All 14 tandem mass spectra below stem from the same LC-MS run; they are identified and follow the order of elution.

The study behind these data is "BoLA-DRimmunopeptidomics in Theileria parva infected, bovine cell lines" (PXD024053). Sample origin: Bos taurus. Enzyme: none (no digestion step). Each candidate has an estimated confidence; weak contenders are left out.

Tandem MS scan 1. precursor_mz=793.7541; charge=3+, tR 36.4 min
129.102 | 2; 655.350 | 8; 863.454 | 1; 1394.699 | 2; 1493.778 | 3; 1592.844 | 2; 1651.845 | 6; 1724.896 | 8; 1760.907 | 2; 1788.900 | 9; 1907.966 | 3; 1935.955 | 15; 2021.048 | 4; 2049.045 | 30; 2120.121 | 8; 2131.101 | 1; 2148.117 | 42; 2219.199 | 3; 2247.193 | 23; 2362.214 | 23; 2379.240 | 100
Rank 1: APSRKDPKYREWHHFLVVN
Reliability: 90%
Next best: none close
Mods: none; Monoisotopic mass: 2378.2396 Da; Precursor mass error: +0.4 ppm; Share of listed intensity explained: 89%; Residues the ladder does not order: A1-D6, P7-H13
Peak labels: 1724.896 = y13, 655.350 = b6, 1651.845 = b13, 1788.900 = b14, 1935.955 = b15, 2049.045 = b16, 2148.117 = b17, 2247.193 = b18, 2131.101 = b17-NH3, 1760.907 = a14, 1907.966 = a15, 2021.048 = a16, 2120.121 = a17, 2219.199 = a18, 2379.240 = parent

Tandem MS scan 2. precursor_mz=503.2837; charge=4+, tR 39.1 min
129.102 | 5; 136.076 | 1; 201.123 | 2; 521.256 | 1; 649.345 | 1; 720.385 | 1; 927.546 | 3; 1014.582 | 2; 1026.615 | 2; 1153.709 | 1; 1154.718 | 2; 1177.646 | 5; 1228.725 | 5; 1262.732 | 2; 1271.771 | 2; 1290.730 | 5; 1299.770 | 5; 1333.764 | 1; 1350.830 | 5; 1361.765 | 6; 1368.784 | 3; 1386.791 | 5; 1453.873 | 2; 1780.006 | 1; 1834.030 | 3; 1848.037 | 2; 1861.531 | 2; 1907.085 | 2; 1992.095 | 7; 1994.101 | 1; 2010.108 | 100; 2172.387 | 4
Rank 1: RPFGSISRIYLAKDKTTG
Reliability: 90%
Next best: none close
Mods: none; Monoisotopic mass: 2009.1058 Da; Precursor mass error: -0.1 ppm; Share of listed intensity explained: 68%; Residues the ladder does not order: R1-I9, D14-T16, T17-G18
Peak labels: 521.256 = y5, 649.345 = y6, 720.385 = y7, 1014.582 = b9, 1177.646 = b10, 1290.730 = b11, 1361.765 = b12, 1834.030 = b16, 1262.732 = a11, 1333.764 = a12, 2010.108 = parent, 136.076 = imm Y

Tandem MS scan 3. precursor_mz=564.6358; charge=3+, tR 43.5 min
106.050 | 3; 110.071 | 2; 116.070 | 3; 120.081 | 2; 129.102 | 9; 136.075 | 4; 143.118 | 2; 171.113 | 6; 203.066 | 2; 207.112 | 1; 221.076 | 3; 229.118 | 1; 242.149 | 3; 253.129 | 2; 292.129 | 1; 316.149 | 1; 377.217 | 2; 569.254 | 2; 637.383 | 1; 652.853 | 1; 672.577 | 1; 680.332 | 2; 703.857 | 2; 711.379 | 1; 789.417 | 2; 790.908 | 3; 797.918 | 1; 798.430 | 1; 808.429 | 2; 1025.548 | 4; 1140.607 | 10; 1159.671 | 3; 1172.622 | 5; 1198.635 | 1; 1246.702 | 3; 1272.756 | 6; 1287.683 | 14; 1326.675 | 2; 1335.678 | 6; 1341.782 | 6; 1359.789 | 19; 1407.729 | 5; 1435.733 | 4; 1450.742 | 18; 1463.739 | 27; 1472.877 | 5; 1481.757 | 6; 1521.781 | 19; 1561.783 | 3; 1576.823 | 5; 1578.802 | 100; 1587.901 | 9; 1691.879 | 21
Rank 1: IGAYFGFKKNAIEHP
Reliability: 99%
Next best: none close
Mods: none; Monoisotopic mass: 1690.8831 Da; Precursor mass error: +1.4 ppm; Share of listed intensity explained: 60%; Residues the ladder does not order: G6-K8, N10-E13
Peak labels: 116.070 = y1, 253.129 = y2, 680.332 = y6, 808.429 = y7, 1140.607 = y10, 1287.683 = y11, 1450.742 = y12, 1521.781 = y13, 1578.802 = y14, 171.113 = b2, 242.149 = b3, 1576.823 = b14, 1561.783 = y14-NH3, 711.379 = b13-H2O^2, 143.118 = a2, 1691.879 = parent, 292.129 = int. GAY, 110.071 = imm H, 120.081 = imm F, 136.075 = imm Y

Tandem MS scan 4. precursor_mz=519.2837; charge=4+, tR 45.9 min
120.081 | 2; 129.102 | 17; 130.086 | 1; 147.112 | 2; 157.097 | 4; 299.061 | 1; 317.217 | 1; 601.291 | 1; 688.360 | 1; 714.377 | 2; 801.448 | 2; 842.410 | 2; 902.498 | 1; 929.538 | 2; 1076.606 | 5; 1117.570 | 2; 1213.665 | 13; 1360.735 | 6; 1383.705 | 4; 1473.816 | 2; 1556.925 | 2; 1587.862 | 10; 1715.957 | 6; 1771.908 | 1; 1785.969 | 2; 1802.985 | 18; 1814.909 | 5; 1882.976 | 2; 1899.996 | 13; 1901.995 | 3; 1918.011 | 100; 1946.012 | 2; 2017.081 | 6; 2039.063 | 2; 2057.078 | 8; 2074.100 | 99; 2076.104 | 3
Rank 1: GVDSKNIFHFKINQEGLK
Reliability: 99%
Next best: none close
Mods: none; Monoisotopic mass: 2073.1007 Da; Precursor mass error: +2.4 ppm; Share of listed intensity explained: 91%; Residues the ladder does not order: N13-E15
Peak labels: 147.112 = y1, 317.217 = y3, 688.360 = y6, 801.448 = y7, 929.538 = y8, 1076.606 = y9, 1213.665 = y10, 1360.735 = y11, 1473.816 = y12, 1587.862 = y13, 1715.957 = y14, 1802.985 = y15, 1918.011 = y16, 2017.081 = y17, 157.097 = b2, 601.291 = b6, 714.377 = b7, 1814.909 = b16, 130.086 = y1-NH3, 1785.969 = y15-NH3, 1899.996 = y16-H2O, 129.102 = a2, 2074.100 = parent, 120.081 = imm F

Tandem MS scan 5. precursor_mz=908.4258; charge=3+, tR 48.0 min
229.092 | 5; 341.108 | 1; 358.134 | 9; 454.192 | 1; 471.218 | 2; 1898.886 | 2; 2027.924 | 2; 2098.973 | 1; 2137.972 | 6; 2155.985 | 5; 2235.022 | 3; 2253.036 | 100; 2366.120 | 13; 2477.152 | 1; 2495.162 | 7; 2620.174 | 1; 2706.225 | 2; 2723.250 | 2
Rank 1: NNELPGAEYQYKEDEVWEERKP
Reliability: 90%
Next best: none close
Mods: none; Monoisotopic mass: 2722.2511 Da; Precursor mass error: +1.6 ppm; Share of listed intensity explained: 98%; Residues the ladder does not order: Y9-P22
Peak labels: 1898.886 = y14, 2027.924 = y15, 2098.973 = y16, 2155.985 = y17, 2253.036 = y18, 2366.120 = y19, 2495.162 = y20, 229.092 = b2, 358.134 = b3, 471.218 = b4, 2137.972 = y17-H2O, 2235.022 = y18-H2O, 2477.152 = y20-H2O, 341.108 = b3-NH3, 454.192 = b4-NH3, 2723.250 = parent

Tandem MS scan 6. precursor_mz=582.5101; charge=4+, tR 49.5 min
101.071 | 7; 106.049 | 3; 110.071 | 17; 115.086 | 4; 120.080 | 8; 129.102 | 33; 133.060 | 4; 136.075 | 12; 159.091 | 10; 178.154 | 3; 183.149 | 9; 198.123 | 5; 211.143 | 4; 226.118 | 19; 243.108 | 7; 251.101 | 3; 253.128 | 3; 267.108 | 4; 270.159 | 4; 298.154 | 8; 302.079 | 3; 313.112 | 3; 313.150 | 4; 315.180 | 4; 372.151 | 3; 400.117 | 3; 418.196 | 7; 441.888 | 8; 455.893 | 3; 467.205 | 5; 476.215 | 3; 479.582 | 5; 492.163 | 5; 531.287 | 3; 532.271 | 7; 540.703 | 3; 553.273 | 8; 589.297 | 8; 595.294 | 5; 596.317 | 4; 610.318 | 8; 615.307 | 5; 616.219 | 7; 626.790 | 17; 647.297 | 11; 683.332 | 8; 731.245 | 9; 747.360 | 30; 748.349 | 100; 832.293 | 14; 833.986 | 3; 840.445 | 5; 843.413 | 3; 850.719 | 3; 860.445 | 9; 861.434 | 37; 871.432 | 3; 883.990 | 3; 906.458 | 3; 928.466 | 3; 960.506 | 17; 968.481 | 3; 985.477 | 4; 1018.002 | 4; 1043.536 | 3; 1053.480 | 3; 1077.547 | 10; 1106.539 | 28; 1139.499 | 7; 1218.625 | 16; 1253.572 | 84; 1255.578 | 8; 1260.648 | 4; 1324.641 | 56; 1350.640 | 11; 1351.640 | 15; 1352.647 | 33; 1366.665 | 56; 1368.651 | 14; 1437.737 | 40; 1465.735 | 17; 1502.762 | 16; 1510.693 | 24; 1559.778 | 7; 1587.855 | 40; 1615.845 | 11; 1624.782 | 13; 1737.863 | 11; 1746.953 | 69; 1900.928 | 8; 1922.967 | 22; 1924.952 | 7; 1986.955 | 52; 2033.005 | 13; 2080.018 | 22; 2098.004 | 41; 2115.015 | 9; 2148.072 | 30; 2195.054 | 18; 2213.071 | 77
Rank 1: WKTGMFERMSLQTDEDEHS
Reliability: 90%
Next best: none close
Mods: none; Monoisotopic mass: 2325.9994 Da; Precursor mass error: +5.1 ppm; Share of listed intensity explained: 8%; Residues the ladder does not order: W1-K2, T3-Q12, E15-D16
Peak labels: 106.049 = y1, 243.108 = y2, 372.151 = y3, 616.219 = y5, 731.245 = y6, 832.293 = y7, 315.180 = b2, 298.154 = b2-NH3, 1350.640 = b11-NH3, 101.071 = imm Q, 110.071 = imm H, 120.080 = imm F, 159.091 = imm W, 1351.640 = b11-NH3 isotope
Apparently also in the isolation window: LPQSYLIHEHM[Oxidation]VITDRIEN (4+, m/z 581.80): 133.060 = y1, 211.143 = b2, 531.287 = y4, 589.297 = b5, 747.360 = y6, 860.445 = y7, 1106.539 = y9, 1218.625 = b10

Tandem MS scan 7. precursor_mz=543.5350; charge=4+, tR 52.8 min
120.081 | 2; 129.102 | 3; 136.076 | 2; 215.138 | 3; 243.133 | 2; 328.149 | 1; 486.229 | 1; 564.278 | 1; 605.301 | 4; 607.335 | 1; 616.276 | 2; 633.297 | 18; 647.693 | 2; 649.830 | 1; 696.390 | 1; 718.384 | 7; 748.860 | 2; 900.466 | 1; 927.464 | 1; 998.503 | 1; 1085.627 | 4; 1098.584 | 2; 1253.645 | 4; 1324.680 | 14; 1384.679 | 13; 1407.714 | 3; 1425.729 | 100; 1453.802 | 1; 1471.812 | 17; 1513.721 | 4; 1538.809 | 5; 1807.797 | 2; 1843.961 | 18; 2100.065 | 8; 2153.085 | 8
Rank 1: AGDKNFITAEELRRELPPD
Reliability: 90%
Next best: none close
Mods: none; Monoisotopic mass: 2170.1018 Da; Precursor mass error: +4.2 ppm; Share of listed intensity explained: 71%; Residues the ladder does not order: G2-K4, E10-L16, P17-D19
Peak labels: 328.149 = y3, 1253.645 = y10, 1324.680 = y11, 1425.729 = y12, 1538.809 = y13, 900.466 = y15^2, 2100.065 = y18, 486.229 = b5, 633.297 = b6, 1843.961 = b16, 1407.714 = y12-H2O, 616.276 = b6-NH3, 605.301 = a6, 215.138 = int. IT, 243.133 = int. EL, 120.081 = imm F

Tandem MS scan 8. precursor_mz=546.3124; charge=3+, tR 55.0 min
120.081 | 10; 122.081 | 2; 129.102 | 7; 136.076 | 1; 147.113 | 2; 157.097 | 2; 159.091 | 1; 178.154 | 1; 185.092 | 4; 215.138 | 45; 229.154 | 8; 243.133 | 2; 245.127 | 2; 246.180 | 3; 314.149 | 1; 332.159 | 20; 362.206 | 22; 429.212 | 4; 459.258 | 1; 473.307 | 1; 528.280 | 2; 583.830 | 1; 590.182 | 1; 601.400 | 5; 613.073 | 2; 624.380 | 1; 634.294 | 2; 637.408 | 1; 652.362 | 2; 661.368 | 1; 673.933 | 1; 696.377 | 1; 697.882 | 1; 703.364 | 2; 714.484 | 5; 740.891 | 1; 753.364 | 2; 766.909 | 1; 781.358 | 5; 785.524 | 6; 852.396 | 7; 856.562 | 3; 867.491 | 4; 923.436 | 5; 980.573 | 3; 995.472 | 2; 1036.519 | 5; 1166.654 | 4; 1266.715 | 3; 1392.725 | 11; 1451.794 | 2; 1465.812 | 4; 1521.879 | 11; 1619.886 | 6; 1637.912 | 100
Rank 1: DGRFASFAAIKINVK
Reliability: 99%
Next best: none close
Mods: none; Monoisotopic mass: 1635.9097 Da; Precursor mass error: +3.5 ppm; Share of listed intensity explained: 25%; Residues the ladder does not order: G2-S6, I12-N13
Peak labels: 147.113 = y1, 246.180 = y2, 473.307 = y4, 601.400 = y5, 714.484 = y6, 785.524 = y7, 856.562 = y8, 1521.879 = y14, 634.294 = b6, 781.358 = b7, 852.396 = b8, 923.436 = b9, 1036.519 = b10, 696.377 = b13^2, 129.102 = y1-H2O, 229.154 = y2-NH3, 753.364 = a7, 120.081 = imm F

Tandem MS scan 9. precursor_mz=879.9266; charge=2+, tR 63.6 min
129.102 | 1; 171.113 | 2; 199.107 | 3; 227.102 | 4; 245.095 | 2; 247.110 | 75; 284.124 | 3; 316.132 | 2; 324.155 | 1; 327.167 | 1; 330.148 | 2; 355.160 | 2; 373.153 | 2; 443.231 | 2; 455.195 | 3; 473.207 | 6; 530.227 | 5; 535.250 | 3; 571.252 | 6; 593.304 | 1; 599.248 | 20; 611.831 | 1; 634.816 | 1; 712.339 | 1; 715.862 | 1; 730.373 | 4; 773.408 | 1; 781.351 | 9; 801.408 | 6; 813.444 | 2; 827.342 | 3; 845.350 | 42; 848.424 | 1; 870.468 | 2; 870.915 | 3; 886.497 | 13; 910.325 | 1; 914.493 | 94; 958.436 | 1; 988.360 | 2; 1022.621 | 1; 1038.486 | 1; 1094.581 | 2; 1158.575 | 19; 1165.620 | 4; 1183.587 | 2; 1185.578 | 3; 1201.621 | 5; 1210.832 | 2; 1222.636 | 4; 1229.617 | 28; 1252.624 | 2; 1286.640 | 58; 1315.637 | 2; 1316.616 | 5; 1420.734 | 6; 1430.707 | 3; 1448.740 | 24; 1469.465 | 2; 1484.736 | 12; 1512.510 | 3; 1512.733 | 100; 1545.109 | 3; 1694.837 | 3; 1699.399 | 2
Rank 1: TPMLMRALPM[Oxidation]AGPEPM
Reliability: 99%
Next best: none close
Mods: oxidation on M10; Monoisotopic mass: 1757.8337 Da; Precursor mass error: +2.8 ppm; Share of listed intensity explained: 91%; Residues the ladder does not order: T1-P2, P9-M10, P13-E14, P15-M16
Peak labels: 247.110 = y2, 473.207 = y4, 530.227 = y5, 845.350 = y8, 958.436 = y9, 1185.578 = y11, 1316.616 = y12, 199.107 = b2, 330.148 = b3, 443.231 = b4, 730.373 = b6, 801.408 = b7, 914.493 = b8, 1158.575 = b10, 1229.617 = b11, 1286.640 = b12, 1512.733 = b14, 455.195 = y4-H2O, 781.351 = y8-CH4SO, 827.342 = y8-H2O, 1094.581 = b10-CH4SO, 1165.620 = b11-CH4SO, 1222.636 = b12-CH4SO, 634.816 = b12-H2O^2, 1448.740 = b14-CH4SO, 171.113 = a2, 886.497 = a8, 1201.621 = a11, 1484.736 = a14, 870.915 = parent-H2O^2, 227.102 = int. PE, 245.095 = int. PM[Oxidation], 284.124 = int. GPE, 316.132 = int. PM[Oxidation]A, 324.155 = int. PEP, 355.160 = int. AGPE, 373.153 = int. PM[Oxidation]AG, 599.248 = int. PM[Oxidation]AGPE

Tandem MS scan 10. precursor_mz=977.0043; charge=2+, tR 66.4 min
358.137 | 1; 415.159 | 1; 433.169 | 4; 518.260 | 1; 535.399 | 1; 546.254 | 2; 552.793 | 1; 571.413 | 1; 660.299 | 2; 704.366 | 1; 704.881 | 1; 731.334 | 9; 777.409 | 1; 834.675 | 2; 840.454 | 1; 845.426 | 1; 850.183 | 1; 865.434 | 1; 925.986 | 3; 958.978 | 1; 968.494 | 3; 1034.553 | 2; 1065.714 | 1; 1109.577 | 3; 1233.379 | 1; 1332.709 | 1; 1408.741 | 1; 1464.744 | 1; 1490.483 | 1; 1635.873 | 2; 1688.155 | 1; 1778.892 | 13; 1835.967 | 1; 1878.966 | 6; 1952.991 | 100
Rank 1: [Gln->pyro-Glu]-QYTGINAISKKEFSIDVG
Reliability: 90%
Next best: none close
Mods: cyclisation to pyroglutamate on the N-terminus; Monoisotopic mass: 1951.9891 Da; Precursor mass error: +2.5 ppm; Share of listed intensity explained: 80%; Residues the ladder does not order: Q1-G4, S9-D16, V17-G18
Peak labels: 1109.577 = y10, 704.366 = y13^2, 433.169 = b4, 546.254 = b5, 660.299 = b6, 731.334 = b7, 1778.892 = b16, 358.137 = b3-H2O, 415.159 = b4-H2O, 518.260 = a5, 968.494 = parent-NH3^2, 1952.991 = parent

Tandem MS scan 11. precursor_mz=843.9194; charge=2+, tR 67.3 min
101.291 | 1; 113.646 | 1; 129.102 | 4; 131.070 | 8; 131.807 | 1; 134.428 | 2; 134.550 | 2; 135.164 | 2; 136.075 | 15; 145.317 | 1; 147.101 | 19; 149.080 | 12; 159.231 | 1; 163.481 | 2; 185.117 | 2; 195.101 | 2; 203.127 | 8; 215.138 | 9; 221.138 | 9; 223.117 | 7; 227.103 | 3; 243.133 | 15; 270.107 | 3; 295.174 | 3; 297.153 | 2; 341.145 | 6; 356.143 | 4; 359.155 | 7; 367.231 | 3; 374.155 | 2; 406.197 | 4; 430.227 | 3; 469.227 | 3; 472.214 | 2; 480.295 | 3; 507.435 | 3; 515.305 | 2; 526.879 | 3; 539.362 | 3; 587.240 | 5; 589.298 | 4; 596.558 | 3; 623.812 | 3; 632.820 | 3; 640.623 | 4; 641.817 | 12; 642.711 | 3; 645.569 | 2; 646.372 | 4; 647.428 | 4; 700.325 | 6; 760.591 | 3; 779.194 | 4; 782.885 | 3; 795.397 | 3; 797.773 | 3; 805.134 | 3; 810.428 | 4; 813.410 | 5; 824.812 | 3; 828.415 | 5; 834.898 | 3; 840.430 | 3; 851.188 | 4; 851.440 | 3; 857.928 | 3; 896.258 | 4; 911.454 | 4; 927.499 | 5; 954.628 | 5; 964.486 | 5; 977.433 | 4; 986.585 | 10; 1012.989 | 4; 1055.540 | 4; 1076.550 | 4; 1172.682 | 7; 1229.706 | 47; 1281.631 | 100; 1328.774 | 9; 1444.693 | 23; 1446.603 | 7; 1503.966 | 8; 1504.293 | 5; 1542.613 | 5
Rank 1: ELYPEELLIDHQTS
Reliability: 99%
Next best: none close
Mods: none; Monoisotopic mass: 1685.8148 Da; Precursor mass error: +5.6 ppm; Share of listed intensity explained: 37%; Residues the ladder does not order: E1-L2, P4-E5, E6-L7, H11-S14
Peak labels: 472.214 = y4, 587.240 = y5, 700.325 = y6, 813.410 = y7, 1055.540 = y9, 1281.631 = y11, 1444.693 = y12, 243.133 = b2, 406.197 = b3, 795.397 = y7-H2O, 782.885 = b13-NH3^2, 215.138 = a2, 356.143 = int. PEE, 469.227 = int. PEEL, 136.075 = imm Y

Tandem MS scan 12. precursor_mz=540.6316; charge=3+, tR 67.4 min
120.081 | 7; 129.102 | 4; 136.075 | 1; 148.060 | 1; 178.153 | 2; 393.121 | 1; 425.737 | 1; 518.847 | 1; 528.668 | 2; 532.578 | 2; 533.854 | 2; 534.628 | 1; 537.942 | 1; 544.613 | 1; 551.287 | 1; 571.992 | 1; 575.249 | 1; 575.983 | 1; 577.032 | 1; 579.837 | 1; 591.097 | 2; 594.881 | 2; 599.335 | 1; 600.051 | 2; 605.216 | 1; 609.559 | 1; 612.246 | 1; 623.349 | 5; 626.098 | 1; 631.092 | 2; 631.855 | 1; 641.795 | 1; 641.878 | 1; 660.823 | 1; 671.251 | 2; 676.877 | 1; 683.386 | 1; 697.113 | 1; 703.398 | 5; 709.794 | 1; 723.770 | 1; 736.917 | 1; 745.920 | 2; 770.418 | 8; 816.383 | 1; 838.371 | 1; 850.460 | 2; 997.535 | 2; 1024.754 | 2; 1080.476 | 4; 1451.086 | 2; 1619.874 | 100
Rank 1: [Gln->pyro-Glu]-QRILEFFGLKKEE
Reliability: 90%
Next best: none close
Mods: cyclisation to pyroglutamate on the N-terminus; Monoisotopic mass: 1618.8719 Da; Precursor mass error: +0.7 ppm; Share of listed intensity explained: 69%; Residues the ladder does not order: Q1-R2, I3-E5, G8-E12
Peak labels: 148.060 = y1, 703.398 = y6, 850.460 = y7, 425.737 = y7^2, 997.535 = y8, 676.877 = y11^2, 623.349 = b5, 770.418 = b6, 736.917 = b12^2, 745.920 = y12-H2O^2, 534.628 = parent-H2O^3, 1619.874 = parent, 120.081 = imm F

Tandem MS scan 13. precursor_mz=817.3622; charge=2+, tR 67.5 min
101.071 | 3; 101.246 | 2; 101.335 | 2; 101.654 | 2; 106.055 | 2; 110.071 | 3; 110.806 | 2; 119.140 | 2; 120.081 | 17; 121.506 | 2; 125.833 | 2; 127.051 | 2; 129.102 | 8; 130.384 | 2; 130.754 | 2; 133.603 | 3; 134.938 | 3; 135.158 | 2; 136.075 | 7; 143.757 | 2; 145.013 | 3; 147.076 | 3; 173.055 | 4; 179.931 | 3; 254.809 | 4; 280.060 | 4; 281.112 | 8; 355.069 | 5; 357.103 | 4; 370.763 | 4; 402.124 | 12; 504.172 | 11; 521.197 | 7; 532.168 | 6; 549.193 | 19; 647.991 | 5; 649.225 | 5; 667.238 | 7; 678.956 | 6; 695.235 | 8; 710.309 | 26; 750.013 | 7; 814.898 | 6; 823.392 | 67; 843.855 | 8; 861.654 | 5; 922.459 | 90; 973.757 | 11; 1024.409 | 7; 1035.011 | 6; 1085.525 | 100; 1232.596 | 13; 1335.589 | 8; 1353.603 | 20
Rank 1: DGDNFYVIDRGTFD
Reliability: 99%
Next best: none close
Mods: none; Monoisotopic mass: 1632.7056 Da; Precursor mass error: +2.6 ppm; Share of listed intensity explained: 72%; Residues the ladder does not order: D1-G2, D3-N4, D9-T12, F13-D14
Peak labels: 281.112 = y2, 710.309 = y6, 823.392 = y7, 922.459 = y8, 1085.525 = y9, 1232.596 = y10, 173.055 = b2, 402.124 = b4, 549.193 = b5, 1353.603 = b12, 532.168 = b5-NH3, 695.235 = b6-NH3, 1335.589 = b12-H2O, 521.197 = a5, 120.081 = imm F, 136.075 = imm Y

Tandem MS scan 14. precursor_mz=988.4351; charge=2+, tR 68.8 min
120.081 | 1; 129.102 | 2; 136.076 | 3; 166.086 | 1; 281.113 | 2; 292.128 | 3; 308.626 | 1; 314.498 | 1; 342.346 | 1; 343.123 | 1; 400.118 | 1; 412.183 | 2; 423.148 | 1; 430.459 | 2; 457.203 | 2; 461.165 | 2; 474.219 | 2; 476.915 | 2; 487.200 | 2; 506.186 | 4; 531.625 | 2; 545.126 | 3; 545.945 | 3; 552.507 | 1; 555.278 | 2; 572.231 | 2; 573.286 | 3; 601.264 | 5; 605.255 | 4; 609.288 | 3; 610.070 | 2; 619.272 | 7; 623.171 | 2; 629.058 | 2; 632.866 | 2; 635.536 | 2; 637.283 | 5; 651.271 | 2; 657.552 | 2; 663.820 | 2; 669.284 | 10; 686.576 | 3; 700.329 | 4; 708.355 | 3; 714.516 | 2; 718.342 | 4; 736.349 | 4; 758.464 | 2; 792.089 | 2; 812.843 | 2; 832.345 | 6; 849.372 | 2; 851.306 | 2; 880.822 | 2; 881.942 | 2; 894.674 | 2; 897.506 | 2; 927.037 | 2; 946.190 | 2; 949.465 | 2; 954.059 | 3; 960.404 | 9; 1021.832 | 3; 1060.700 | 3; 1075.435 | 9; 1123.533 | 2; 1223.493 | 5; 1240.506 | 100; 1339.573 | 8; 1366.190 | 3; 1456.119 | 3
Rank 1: YDGSTIVPGEQGAEYQDF
Reliability: 90%
Next best: none close
Mods: none; Monoisotopic mass: 1974.8483 Da; Precursor mass error: +3.7 ppm; Share of listed intensity explained: 53%; Residues the ladder does not order: Y1-S4, T5-I6, P8-E14, Y15-Q16
Peak labels: 166.086 = y1, 281.113 = y2, 572.231 = y4, 1240.506 = y11, 1339.573 = y12, 423.148 = b4, 637.283 = b6, 736.349 = b7, 1223.493 = y11-NH3, 506.186 = b5-H2O, 619.272 = b6-H2O, 718.342 = b7-H2O, 609.288 = a6, 708.355 = a7, 292.128 = int. YQ, 412.183 = int. PGEQ, 120.081 = imm F, 136.076 = imm Y